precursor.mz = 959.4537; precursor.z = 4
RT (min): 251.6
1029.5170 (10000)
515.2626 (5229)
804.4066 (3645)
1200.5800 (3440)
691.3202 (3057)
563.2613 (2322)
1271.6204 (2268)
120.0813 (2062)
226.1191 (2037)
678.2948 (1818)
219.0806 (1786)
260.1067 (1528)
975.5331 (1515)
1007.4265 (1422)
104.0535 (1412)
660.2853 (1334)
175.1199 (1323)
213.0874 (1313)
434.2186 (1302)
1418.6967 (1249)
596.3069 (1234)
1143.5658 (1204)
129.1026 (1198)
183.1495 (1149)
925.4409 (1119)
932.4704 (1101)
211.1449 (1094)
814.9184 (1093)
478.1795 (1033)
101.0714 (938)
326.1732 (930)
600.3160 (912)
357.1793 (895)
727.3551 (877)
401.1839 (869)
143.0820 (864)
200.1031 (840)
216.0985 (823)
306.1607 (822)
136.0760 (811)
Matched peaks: 175.1199 is y1 +R; 306.1607 is y2 +M; 434.2186 is y3 +Q; 563.2613 is y4 +E; 691.3202 is y5 +Q; 804.4066 is y6 +L; 932.4704 is y7 +Q; 1029.5170 is y8 +P; 515.2626 is y8²⁺; 1143.5658 is y9 +N; 1200.5800 is y10 +G; 1271.6204 is y11 +A; 1418.6967 is y12 +F; 814.9184 is y14²⁺ +PL; 219.0806 is b2 +SM; 478.1795 is b4 +MQ; 678.2948 is b6 +SL; 1007.4265 is b9 +SQN; 660.2853 is b6-H2O; 143.0820 is int. AA; 183.1495 is int. PL-CO; 200.1031 is int. AQ; 211.1449 is int. PL; 213.0874 is int. PD; 216.0985 is int. QS; 226.1191 is int. PQ; 260.1067 is int. MQ; 326.1732 is int. PDL; 596.3069 is int. PQLQE; 600.3160 is int. PLFAGN; 101.0714 is Imm-Q; 104.0535 is Imm-M; 120.0813 is Imm-F
Plausible peptides:
- SMMQSLSQNPDLAAQMMLNNPLFAGNPQLQEQMR as its M+1 isotope: 0.80

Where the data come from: The sample material stems from Homo sapiens. Experimental condition: material: cell line; strain: PEO1. The proteins had been digested by trypsin. Acquired with HCD fragmentation.